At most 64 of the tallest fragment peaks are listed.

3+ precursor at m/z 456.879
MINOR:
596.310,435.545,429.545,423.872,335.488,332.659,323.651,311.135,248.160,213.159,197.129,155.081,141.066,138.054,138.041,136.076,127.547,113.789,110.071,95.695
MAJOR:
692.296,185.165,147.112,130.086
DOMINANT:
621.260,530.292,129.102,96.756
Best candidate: ARDYDAM(ox)GPQTK (90%)
PTMs: oxidation on M7
Molecular formula: C56H89N17O21S
Calculated mass: 1367.6140 Da
Share of listed intensity explained: 62%
Peaks accounted for: [(129.10, "y1-H2O"), (530.29, "y5"), (621.26, "b5"), (147.11, "y1"), (692.30, "b6"), (130.09, "y1-NH3"), (136.08, "Y immonium"), (248.16, "y2"), (435.55, "prec-CH4SO³⁺"), (311.14, "b5²⁺"), (155.08, "internal GP")]

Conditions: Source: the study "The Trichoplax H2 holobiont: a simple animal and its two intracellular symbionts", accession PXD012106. The sample was obtained from Trichoplax sp. H2. Metaproteomics of whole Trichoplax H2 animals hosting two intracellular bacterial symbionts. Pooled samples of 10 or 30 individuals were analysed to characterise symbiont physiology. No experimental contrast between conditions is designed. Recorded for this sample: material: whole animals. The proteins were cleaved with trypsin. For these measurements the instrument was Q Exactive and fragmentation was done by HCD.